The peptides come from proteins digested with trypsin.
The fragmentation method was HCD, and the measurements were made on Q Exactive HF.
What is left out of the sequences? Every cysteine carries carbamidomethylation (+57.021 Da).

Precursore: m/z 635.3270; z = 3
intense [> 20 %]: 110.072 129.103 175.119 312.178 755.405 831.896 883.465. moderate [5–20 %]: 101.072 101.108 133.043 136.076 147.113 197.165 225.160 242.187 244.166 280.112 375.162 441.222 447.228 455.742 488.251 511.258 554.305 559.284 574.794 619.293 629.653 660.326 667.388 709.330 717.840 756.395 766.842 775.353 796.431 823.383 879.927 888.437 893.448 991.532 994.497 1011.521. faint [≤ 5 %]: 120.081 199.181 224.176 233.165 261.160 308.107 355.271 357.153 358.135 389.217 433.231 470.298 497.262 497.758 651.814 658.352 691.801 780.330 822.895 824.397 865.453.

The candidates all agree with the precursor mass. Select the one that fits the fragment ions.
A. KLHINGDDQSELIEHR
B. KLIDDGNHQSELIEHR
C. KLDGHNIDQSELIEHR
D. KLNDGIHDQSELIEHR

KLIDDGNHQSELIEHR, option B.

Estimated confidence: 99%
Ions assigned: 101.07 (immonium Q), 101.11 (a1), 110.07 (immonium H), 175.12 (y1), 224.18 (b2-18), 225.16 (b2-17), 242.19 (b2), 312.18 (y2), 355.27 (b3), 433.23 (y7-18(2+)), 441.22 (y3), 447.23 (b8(2+)), 470.30 (b4), 497.26 (y8-18(2+)), 511.26 (b9(2+)), 554.31 (y4), 574.79 (y9(2+)), 619.29 (b11(2+)), 629.65 (prec-17(3+)), 651.81 (y11-17(2+)), 660.33 (y11(2+)), 667.39 (y5), 709.33 (y12-17(2+)), 717.84 (y12(2+)), 756.40 (b7), 766.84 (y13-17(2+)), 775.35 (y13(2+)), 796.43 (y6), 822.90 (y14-18(2+)), 823.38 (y14-17(2+)), 831.90 (y14(2+)), 865.45 (y7-18), 879.93 (y15-17(2+)), 883.47 (y7), 888.44 (y15(2+)), 893.45 (b8), 994.50 (y8-17), 1011.52 (y8)
Likely interfering peptide: KGQHLLEGQCPVAPSER/3 at m/z 635.99, with 559.28 (y5), 658.35 (y6), 755.41 (y7), 991.53 (b9)